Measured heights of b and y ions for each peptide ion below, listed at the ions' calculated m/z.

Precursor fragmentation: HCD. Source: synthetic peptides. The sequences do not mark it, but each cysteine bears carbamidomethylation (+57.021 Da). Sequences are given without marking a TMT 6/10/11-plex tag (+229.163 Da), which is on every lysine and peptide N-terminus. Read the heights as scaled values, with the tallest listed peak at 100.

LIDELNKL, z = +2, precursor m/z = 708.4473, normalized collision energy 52
343.254,95% b1
456.338,22% b2
489.360,12% y2
571.365,100% b3
603.403,10% y3
700.408,31% b4
716.487,3% y4
813.492,4% b5
845.529,2% y5
927.535,4% b6

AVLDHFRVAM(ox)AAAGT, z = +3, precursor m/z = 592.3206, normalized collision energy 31
120.066,63% y1
177.087,58% y2
248.124,6% y3
301.207,8% b1
319.161,2% y4
383.226,10% b5^2+
400.276,8% b2
456.761,2% b6^2+
513.360,4% b3
534.811,8% b7^2+
584.345,4% b8^2+
619.864,15% b9^2+
628.387,35% b4
693.382,44% b10^2+
728.900,90% b11^2+
764.419,100% b12^2+
799.937,50% b13^2+
828.448,19% b14^2+

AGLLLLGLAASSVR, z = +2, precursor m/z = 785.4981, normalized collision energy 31
175.119,57% y1
301.207,57% b1
358.229,29% b2
471.313,86% b3
519.289,14% y5
584.397,86% b4
590.326,29% y6
697.481,86% b5
760.431,100% y8
810.565,71% b6
867.586,29% b7
873.515,57% y9
980.671,14% b8
986.599,57% y10
1051.708,14% b9
1099.683,57% y11
1269.789,29% y13

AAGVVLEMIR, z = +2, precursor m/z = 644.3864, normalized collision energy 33
175.119,99% y1
288.203,6% y2
301.207,61% b1
372.244,37% b2
419.243,66% y3
429.266,16% b3
528.334,45% b4
548.286,7% y4
627.403,82% b5
661.370,13% y5
740.487,46% b6
760.439,18% y6
859.507,8% y7
869.529,100% b7
916.528,38% y8
987.566,57% y9
1000.570,54% b8

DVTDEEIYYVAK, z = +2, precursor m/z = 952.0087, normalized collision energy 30
345.197,63% b1
376.276,81% y1
444.266,47% b2
447.313,100% y2
545.313,23% b3
546.381,48% y3
660.340,96% b4
709.445,46% y4
789.383,29% b5
872.508,48% y5
918.425,61% b6
985.592,22% y6
1031.509,46% b7
1114.635,13% y7
1194.573,30% b8
1243.677,28% y8
1357.636,19% b9
1456.704,12% b10
1459.752,12% y10
1527.742,7% b11
1558.820,5% y11